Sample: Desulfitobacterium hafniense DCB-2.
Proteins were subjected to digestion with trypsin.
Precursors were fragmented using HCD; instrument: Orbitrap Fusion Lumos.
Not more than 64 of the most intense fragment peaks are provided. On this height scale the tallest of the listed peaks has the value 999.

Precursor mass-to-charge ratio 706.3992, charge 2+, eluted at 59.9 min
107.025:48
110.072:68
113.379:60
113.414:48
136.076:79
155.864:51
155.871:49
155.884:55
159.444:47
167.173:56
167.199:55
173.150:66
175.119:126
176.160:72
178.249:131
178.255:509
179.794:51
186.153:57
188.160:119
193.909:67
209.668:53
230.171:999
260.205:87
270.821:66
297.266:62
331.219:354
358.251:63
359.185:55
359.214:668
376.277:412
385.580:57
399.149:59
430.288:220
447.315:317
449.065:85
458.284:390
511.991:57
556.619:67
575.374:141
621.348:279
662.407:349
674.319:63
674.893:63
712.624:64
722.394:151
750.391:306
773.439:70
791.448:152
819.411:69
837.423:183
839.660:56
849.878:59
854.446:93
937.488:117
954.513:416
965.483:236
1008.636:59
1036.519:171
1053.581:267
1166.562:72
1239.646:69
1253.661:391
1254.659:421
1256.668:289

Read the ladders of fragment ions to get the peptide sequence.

The neutral mass is 1410.784 Da for the 2+ precursor at m/z 706.3992.

Stepping through the y ions from the C-terminus, beginning from water plus a proton (19.018):
y1 376.277: +357.259 = K(+229.16)
y2 447.315: +71.038 = A
y3 575.374: +128.059 = Q
y4 662.407: +87.033 = S
y5 791.448: +129.041 = E
y6 954.513: +163.065 = Y
y7 1053.581: +99.068 = V
Last y ion to MH+: 358.21 = E with the terminal +229.16

Stepping through the b ions from the N-terminus, beginning from a proton (1.007):
b1 359.214: +358.207 = E with the terminal +229.16
b2 458.284: +99.070 = V
b3 621.348: +163.064 = Y
b4 750.391: +129.043 = E
b5 837.423: +87.032 = S
b6 965.483: +128.060 = Q
b7 1036.519: +71.036 = A
The gap from the last b ion to the whole peptide (MH+, less water) is 357.26, which corresponds to K(+229.16)

Sequence matched: (+229.16)-EVYESQAK(+229.16) (theoretical mass 1410.776 Da).

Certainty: 99%
Fragment assignments: 136.08 [Imm-Y]; 230.17 [cleaved tag]; 331.22 [a(1)]; 359.21 [b(1)]; 376.28 [y(1)]; 430.29 [a(2)]; 447.32 [y(2)]; 458.28 [b(2)]; 575.37 [y(3)]; 621.35 [b(3)]; 662.41 [y(4)]; 722.39 [a(4)]; 750.39 [b(4)]; 773.44 [y(5)-18]; 791.45 [y(5)]; 819.41 [b(5)-18]; 837.42 [b(5)]; 937.49 [y(6)-17]; 954.51 [y(6)]; 965.48 [b(6)]; 1036.52 [b(7)]; 1053.58 [y(7)]